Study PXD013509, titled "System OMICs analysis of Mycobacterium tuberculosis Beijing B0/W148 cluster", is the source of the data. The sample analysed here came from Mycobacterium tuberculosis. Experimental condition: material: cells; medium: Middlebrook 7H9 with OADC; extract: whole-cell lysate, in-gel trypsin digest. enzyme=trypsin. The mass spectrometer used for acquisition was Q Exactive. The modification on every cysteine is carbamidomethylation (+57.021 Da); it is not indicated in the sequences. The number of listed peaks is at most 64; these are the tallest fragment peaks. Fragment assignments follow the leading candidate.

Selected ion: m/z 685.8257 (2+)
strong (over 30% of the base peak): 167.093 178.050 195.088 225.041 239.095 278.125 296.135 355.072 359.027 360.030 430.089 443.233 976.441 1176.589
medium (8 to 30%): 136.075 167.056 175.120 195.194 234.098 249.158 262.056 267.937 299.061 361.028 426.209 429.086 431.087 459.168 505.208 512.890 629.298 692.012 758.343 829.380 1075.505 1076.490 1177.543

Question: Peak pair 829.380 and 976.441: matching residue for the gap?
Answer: A gap of 147.061 fits phenylalanine (F), residue mass 147.068.

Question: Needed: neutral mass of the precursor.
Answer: Mass (neutral) 1369.637 Da, computed as (m/z − 1.00728) × 2.

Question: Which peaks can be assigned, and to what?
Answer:
| m/z | ion |
|---|---|
| 195.088 | b2 |
| 296.135 | b3 |
| 976.441 | y9 |
| 443.233 | y4 |
| 278.125 | b3-H2O |
| 167.093 | a2 |
| 1075.505 | y10 |
| 629.298 | y6 |
| 829.380 | y8 |
| 175.120 | y1 |
| 758.343 | y7 |
| 426.209 | y4-NH3 |

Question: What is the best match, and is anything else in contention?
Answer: GHTVFAEGEPGNR - high, 99%

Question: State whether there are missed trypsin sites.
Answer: Missed sites: 0.

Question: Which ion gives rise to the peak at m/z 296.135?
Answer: The ion at m/z 296.135 is b3, corresponding to the first 3 residues (GHT), charge 1+.